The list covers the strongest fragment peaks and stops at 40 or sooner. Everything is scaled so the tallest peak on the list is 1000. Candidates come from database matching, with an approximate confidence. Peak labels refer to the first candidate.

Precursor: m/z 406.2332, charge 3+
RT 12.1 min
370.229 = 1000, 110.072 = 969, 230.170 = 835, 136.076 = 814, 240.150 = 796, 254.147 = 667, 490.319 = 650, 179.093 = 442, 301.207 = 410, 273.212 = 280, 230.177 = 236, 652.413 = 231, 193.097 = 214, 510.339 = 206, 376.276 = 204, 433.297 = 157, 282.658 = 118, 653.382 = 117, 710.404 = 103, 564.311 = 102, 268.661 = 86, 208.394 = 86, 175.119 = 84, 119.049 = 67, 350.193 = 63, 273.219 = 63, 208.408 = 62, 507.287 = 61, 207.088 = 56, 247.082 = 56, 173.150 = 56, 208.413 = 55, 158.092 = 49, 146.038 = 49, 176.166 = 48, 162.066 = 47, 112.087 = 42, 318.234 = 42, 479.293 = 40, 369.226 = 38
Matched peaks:
376.276	y1 +K[TMT6plex]
433.297	y2 +G
490.319	y3 +G
653.382	y4 +Y
710.404	y5 +G
301.207	b1 +[TMT6plex]-A
370.229	b2 +S[Dehydrated]
507.287	b3 +H
254.147	b3 2+
564.311	b4 +G
282.658	b4 2+
273.212	a1
479.293	a3
179.093	int(S[Dehydrated]H-CO)
207.088	int(S[Dehydrated]H)
110.072	Imm-H
136.076	Imm-Y
230.170	tag ion
Proposed peptide: [TMT6plex]-AS[Dehydrated]HGYGGK[TMT6plex] (0.90)
Elemental formula: C49[13C]8H87N13[15N]2O14 | Calculated mass: 1215.6766 Da | Explained intensity: 72% | Backbone bonds with an ion: 7 of 7 | From protein: Src substrate cortactin (CTTN, Q14247) | Species: Homo sapiens | Residues the ladder does not order: none

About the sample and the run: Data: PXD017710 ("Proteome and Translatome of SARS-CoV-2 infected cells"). The sample was prepared from Homo sapiens. Sample conditions: run type: fraction series; material: cells; fraction: 7. Digestion was done with trypsin. Data were collected with HCD fragmentation on Q Exactive HF.